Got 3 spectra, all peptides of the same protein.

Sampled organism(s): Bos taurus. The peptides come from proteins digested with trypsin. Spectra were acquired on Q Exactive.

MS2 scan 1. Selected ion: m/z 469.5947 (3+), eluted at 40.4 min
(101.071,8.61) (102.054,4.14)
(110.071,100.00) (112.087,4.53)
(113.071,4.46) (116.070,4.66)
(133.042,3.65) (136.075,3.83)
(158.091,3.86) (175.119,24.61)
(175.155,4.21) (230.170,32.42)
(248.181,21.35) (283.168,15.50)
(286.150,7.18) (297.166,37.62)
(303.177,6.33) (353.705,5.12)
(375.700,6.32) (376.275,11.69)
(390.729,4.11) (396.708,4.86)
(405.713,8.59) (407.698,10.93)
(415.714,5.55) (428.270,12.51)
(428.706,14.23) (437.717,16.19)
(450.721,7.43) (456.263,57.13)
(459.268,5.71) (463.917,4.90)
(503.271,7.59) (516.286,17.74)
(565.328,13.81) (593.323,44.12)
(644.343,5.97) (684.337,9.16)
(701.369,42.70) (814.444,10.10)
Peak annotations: y1 +R at 175.119, y2 +Q at 303.177, y4 +GV at 459.268, y5 +G at 516.286, y6 +Q at 644.343, y7 +G at 701.369, y8 +L at 814.444, b2 +(+229.16)-PE at 456.263, b3 +H at 593.323, b3^2 at 297.166, b4^2 +L at 353.705, b8^2 at 503.271, y1-17 at 158.091, y2-17 at 286.150, y7-17 at 684.337, a2 at 428.270, a3 at 565.328, prec-17^3 at 463.917, imm. Q at 101.071, imm. E at 102.054, imm. H at 110.071, imm. R-17 at 112.087, intact tag at 230.170
Leading candidate: (+229.16)-PEHLGQGGVQR [99%]

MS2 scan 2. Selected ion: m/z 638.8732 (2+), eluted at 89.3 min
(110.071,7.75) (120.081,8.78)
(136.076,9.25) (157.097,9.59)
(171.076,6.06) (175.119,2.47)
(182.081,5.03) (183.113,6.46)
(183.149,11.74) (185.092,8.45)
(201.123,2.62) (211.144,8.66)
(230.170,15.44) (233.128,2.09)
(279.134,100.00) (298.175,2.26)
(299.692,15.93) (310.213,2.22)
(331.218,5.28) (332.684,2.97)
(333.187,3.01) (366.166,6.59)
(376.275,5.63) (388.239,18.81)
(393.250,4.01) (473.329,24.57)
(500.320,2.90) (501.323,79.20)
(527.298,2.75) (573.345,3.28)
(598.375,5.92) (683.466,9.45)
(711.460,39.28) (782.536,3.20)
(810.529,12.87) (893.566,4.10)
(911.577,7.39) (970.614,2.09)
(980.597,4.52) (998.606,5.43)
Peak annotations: y1 +Y at 182.081, y2 +P at 279.134, y3 +S at 366.166, b1 +(+229.16)-T at 331.218, b2 +G at 388.239, b3 +I at 501.323, b4 +P at 598.375, b5 +I at 711.460, b6 +V at 810.529, b7 +T at 911.577, b8 +S at 998.606, b7-18 at 893.566, b8-18 at 980.597, a3 at 473.329, a5 at 683.466, a6 at 782.536, a8 at 970.614, internal-SP-28 at 157.097, internal-VT-18 at 183.113, internal-IP-28 at 183.149, internal-SP at 185.092, internal-VT at 201.123, internal-IP at 211.144, internal-PIV at 310.213, imm. Y at 136.076, intact tag at 230.170
Leading candidate: (+229.16)-TGIPIVTSPY [99%]

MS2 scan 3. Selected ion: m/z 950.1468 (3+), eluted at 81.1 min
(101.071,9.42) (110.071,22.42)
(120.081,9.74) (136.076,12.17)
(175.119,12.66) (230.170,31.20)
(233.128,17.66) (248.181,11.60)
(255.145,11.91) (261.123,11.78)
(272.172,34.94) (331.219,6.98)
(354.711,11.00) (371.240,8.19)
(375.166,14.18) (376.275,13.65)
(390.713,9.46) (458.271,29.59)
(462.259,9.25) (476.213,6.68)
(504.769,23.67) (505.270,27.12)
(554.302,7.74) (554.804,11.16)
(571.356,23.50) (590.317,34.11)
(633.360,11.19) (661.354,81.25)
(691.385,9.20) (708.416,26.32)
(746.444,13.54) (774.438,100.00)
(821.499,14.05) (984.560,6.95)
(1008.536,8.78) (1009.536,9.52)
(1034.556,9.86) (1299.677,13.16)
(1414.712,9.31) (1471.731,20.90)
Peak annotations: y1 +R at 175.119, y2 +P at 272.172, y3 +V at 371.240, y4 +S at 458.271, y5 +L at 571.356, y6 +H at 708.416, y6^2 at 354.711, y7 +L at 821.499, y8 +Y at 984.560, y11 +SNN at 1299.677, y12 +N(+0.98) at 1414.712, y13 +G at 1471.731, b1 +(+229.16)-T at 331.219, b2 +M at 462.259, b3 +Q at 590.317, b4 +A at 661.354, b5 +L at 774.438, b7 +PY at 1034.556, y2-17 at 255.145, y6-17 at 691.385, a4 at 633.360, a5 at 746.444, internal-PY-28 at 233.128, internal-PY at 261.123, internal-PYN at 375.166, internal-PYNT at 476.213, imm. Q at 101.071, imm. H at 110.071, imm. Y at 136.076, intact tag at 230.170
Leading candidate: (+229.16)-TMQALPYNTQGN(+0.98)SNNYLHLSVPR [95%]

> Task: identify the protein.
Complement C3 (C3, Q2UVX4).